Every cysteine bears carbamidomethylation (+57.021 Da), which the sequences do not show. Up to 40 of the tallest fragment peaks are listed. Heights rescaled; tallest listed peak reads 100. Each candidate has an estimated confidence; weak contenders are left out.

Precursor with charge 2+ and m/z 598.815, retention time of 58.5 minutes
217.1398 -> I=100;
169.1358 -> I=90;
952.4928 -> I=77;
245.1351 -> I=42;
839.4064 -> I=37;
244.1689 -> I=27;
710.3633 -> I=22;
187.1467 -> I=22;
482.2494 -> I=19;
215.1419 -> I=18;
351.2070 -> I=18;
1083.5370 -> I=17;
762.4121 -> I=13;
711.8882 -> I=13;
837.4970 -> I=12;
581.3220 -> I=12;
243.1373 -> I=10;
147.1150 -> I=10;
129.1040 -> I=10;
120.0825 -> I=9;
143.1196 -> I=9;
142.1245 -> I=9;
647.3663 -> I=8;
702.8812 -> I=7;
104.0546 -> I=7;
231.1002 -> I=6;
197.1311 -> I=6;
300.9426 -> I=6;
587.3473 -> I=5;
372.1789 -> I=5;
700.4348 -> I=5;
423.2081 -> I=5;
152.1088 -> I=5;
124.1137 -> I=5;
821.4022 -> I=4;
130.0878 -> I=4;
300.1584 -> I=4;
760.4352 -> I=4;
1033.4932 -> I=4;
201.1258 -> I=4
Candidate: LMLEEVMGFK - confident
Molecular formula: C54H89N11O15S2
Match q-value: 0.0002
From protein: Ring-cleaving dioxygenase (RAK27_01430, A0AAW9JY90)
Protein's organism: Carnobacterium maltaromaticum
Observed mass: 1195.615 Da
Assigned peaks:
217.1398 -> I=100 a2;
169.1358 -> I=90 none;
952.4928 -> I=77 y8;
245.1351 -> I=42 b2;
839.4064 -> I=37 y7;
244.1689 -> I=27 none;
710.3633 -> I=22 y6;
187.1467 -> I=22 none;
482.2494 -> I=19 y4;
215.1419 -> I=18 int. LE-CO;
351.2070 -> I=18 y3;
1083.5370 -> I=17 y9;
762.4121 -> I=13 none;
711.8882 -> I=13 none;
837.4970 -> I=12 none;
581.3220 -> I=12 y5;
243.1373 -> I=10 int. LE;
147.1150 -> I=10 y1;
129.1040 -> I=10 y1-H2O;
120.0825 -> I=9 F immonium;
143.1196 -> I=9 none;
142.1245 -> I=9 none;
647.3663 -> I=8 none;
702.8812 -> I=7 none;
104.0546 -> I=7 M immonium;
231.1002 -> I=6 none;
197.1311 -> I=6 none;
300.9426 -> I=6 none;
587.3473 -> I=5 none;
372.1789 -> I=5 int. LEE;
700.4348 -> I=5 none;
423.2081 -> I=5 none;
152.1088 -> I=5 none;
124.1137 -> I=5 none;
821.4022 -> I=4 y7-H2O;
130.0878 -> I=4 y1-NH3;
300.1584 -> I=4 none;
760.4352 -> I=4 none;
1033.4932 -> I=4 none;
201.1258 -> I=4 none

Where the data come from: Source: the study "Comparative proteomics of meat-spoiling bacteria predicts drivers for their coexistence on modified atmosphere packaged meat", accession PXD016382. Enzyme: trypsin. Fragment spectra were generated by HCD and measured on Q Exactive HF-X.